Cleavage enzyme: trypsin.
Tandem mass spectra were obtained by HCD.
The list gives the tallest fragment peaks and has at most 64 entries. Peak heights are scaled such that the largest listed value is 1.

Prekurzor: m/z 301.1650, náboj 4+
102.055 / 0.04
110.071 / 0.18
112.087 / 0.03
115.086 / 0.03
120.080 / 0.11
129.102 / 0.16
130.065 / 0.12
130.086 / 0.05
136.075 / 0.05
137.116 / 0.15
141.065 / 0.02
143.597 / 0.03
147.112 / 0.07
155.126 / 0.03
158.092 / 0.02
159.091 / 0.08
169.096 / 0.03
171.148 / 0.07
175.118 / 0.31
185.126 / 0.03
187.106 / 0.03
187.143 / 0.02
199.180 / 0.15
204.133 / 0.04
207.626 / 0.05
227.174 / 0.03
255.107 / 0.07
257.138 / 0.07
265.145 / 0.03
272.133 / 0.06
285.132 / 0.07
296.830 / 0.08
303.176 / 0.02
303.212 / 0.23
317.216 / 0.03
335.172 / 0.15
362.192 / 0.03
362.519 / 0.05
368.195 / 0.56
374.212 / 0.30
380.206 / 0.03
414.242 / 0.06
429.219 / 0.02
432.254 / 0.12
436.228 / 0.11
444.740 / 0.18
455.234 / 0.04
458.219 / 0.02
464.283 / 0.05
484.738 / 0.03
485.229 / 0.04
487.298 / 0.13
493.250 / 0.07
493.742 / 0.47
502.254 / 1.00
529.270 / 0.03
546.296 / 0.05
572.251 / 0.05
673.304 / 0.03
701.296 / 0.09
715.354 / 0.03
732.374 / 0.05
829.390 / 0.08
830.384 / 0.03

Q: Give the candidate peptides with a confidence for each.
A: VVDRWNEKR (99%)

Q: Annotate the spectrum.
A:
102.055 imm(E)
112.087 imm(R-NH3)
143.597 y2-NH3^2
158.092 y1-NH3
159.091 imm(W)
171.148 a2
175.118 y1
207.626 y3-H2O^2
272.133 DR internal
296.830 y6^3
303.212 y2
335.172 y7^3
368.195 y8^3
414.242 y3-H2O
432.254 y3
436.228 y6-NH3^2
444.740 y6^2
493.250 y7-H2O^2
493.742 y7-NH3^2
502.254 y7^2
529.270 y4-NH3
546.296 y4
572.251 DRWN internal
715.354 y5-NH3
732.374 y5

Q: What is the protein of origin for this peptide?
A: Large ribosomal subunit protein mL51 (MRPL51, Q4U2R6), residues 43 to 51.

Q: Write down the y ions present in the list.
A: y1, y2, y3, y4, y5, y6, y7 and y8.